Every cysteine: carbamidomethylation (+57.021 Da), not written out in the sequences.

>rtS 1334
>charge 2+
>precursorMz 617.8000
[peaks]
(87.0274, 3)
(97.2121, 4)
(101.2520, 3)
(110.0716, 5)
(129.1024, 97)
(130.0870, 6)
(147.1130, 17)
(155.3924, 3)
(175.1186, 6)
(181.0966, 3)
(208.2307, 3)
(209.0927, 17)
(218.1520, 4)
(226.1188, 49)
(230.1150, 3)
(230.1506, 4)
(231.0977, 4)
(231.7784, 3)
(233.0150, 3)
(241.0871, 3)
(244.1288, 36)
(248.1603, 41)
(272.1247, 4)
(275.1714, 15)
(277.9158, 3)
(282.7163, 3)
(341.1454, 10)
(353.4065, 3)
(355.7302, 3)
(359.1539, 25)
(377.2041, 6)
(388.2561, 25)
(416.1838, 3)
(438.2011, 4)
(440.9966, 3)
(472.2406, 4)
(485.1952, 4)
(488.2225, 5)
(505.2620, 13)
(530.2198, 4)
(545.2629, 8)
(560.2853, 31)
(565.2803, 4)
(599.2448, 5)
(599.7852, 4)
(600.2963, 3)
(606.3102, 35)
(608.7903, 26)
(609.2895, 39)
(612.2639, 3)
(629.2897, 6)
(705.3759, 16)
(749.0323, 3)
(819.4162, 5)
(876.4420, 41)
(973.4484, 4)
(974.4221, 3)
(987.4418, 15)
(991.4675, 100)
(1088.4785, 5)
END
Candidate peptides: {"DKDGNVTQETK": "99%"}
Mods: none | Molecular formula: C49H83N15O22 | Monoisotopic mass: 1233.5837 Da | Precursor mass error: +1.4 ppm | Intensity explained: 79% | Cleavages seen: 10 of 10 | Taxon: Homo sapiens | Observed mass: 1233.585 Da
Peak labels:
* 129.10 = y1-H2O
* 130.09 = y1-NH3
* 147.11 = y1
* 226.12 = b2-H2O
* 230.12 = internal-TQ
* 230.15 = y2-H2O
* 231.10 = internal-ET
* 244.13 = b2
* 248.16 = y2
* 341.15 = b3-H2O
* 359.15 = b3
* 377.20 = y3
* 505.26 = y4
* 530.22 = b5
* 560.29 = y10^2+
* 606.31 = y5
* 608.79 = parent-H2O^2+
* 609.29 = parent-NH3^2+
* 612.26 = b6-NH3
* 629.29 = b6
* 705.38 = y6
* 819.42 = y7
* 876.44 = y8
* 973.45 = y9-H2O
* 987.44 = b9
* 991.47 = y9
* 1088.48 = b10

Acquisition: The sample originates from Homo sapiens. Sample conditions: material: glioblastoma cell line cells. Note that fragmentation was by HCD.